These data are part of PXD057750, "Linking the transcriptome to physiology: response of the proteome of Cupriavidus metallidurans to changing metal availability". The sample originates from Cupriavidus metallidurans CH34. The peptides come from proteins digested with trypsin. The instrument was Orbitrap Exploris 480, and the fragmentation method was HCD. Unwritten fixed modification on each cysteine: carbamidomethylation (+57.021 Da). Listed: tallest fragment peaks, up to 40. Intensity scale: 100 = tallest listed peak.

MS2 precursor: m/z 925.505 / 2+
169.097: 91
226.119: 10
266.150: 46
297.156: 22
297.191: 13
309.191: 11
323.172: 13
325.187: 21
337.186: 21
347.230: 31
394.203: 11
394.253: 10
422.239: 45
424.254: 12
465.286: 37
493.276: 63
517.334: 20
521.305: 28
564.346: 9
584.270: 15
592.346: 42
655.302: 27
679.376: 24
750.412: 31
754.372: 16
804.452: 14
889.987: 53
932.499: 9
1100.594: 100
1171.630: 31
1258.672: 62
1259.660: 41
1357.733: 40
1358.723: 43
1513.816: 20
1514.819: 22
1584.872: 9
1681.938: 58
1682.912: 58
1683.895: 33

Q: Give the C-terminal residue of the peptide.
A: Lysine [K].

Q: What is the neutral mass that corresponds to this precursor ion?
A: Subtract 1.00728 from the m/z and multiply the result by 2: 1848.995 Da.

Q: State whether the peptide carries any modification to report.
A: No.

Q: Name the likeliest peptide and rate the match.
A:
#1 APPAGVVSAPAQSAEAVSIK, 99%

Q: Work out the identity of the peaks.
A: b2 (169.097); int PAG (226.119); b3 (266.150); int PAQ (297.156); a4 (309.191); int PPAG (323.172); int PAGV (325.187); b4 (337.186); y3 (347.230); b5 (394.203); int PPAGV (422.239); int PAGVV (424.254); b6 (493.276); y5 (517.334); int PPAGVV (521.305); a7 (564.346); int PAQSAE (584.270); b7 (592.346); b8 (679.376); b9 (750.412); y8 (804.452); y19++ (889.987); y9 (932.499); y11 (1100.594); y12 (1171.630); y13 (1258.672); y14 (1357.733); y16 (1513.816); y16 isotope (1514.819); y17 (1584.872)

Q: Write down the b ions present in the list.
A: b2, b3, b4, b5, b6, b7, b8 and b9.

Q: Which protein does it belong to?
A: Ribosome maturation factor RimM (rimM, Q1LQE1), residues 80 to 99.